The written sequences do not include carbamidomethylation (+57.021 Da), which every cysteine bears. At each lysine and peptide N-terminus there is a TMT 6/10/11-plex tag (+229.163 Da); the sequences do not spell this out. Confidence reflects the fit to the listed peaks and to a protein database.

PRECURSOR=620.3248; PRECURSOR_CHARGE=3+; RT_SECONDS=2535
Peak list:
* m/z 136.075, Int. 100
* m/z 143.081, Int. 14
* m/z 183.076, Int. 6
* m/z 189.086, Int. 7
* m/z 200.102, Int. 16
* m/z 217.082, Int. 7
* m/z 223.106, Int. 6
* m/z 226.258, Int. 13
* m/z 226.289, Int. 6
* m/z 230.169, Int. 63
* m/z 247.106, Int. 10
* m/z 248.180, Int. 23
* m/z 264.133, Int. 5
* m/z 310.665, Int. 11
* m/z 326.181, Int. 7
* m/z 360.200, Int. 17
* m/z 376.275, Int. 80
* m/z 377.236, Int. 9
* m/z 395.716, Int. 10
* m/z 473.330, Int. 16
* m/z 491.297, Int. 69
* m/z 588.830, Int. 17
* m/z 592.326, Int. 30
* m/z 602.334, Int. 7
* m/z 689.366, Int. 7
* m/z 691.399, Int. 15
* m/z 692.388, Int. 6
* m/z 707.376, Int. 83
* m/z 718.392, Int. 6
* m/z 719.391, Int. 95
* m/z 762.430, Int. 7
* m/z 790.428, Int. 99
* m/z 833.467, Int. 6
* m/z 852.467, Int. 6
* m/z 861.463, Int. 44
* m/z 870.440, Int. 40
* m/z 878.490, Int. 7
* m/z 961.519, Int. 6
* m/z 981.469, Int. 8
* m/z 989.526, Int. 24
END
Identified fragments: 376.275 -> y1, 491.297 -> y2, 707.376 -> y4, 870.440 -> y5, 377.236 -> b1, 719.391 -> b4, 790.428 -> b5, 861.463 -> b6, 989.526 -> b7, 602.334 -> y3-H2O, 689.366 -> y4-H2O, 981.469 -> y6-NH3, 592.326 -> a3, 691.399 -> a4, 762.430 -> a5, 833.467 -> a6, 143.081 -> int AA, 189.086 -> int SE-CO, 200.102 -> int AQ, 217.082 -> int SE, 136.075 -> immonium Y, 230.169 -> whole tag
Putative peptide: FNEVAAQYSEDK
Estimated probability: 99%
Modified residues: only the fixed ones; Elemental formula: C77[13C]8H129N17[15N]2O27; Intensity explained: 82%; Protein's organism: Homo sapiens; Precursor neutral mass: 1857.953 Da

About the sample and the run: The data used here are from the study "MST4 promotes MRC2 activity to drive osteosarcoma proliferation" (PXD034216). The sample was obtained from Homo sapiens. The sample: strain: SaOS-2; material: osteosarcoma cells; tmt mix: MST4 overexpression and empty vector control, three replicates each. Peptides were generated by digestion with trypsin. MS instrument: Orbitrap Fusion | fragmentation: HCD.